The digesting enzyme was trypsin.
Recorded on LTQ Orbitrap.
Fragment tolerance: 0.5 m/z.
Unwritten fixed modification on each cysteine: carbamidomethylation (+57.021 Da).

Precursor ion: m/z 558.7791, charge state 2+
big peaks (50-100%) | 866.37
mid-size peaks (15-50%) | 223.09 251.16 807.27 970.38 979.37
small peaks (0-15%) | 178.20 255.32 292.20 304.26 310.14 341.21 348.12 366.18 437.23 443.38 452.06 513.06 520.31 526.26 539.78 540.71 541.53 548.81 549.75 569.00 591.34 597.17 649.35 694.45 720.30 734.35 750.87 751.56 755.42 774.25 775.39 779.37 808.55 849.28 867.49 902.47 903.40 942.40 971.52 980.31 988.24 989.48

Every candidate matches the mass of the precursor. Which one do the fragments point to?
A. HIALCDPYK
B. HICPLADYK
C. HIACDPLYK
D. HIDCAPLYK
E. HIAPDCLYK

D - HIDCAPLYK.

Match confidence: 0.99
Marked peaks:
310.14	y2+
520.31	y4+
591.34	y5+
866.37	y7+
979.37	y8+
251.16	b2+
366.18	b3+
526.26	b4+
597.17	b5+
807.27	b7+
970.38	b8+
348.12	b3-H2O+
223.09	a2+
549.75	precursor-H2O++
867.49	y7+ isotope
971.52	b8+ isotope
980.31	y8+ isotope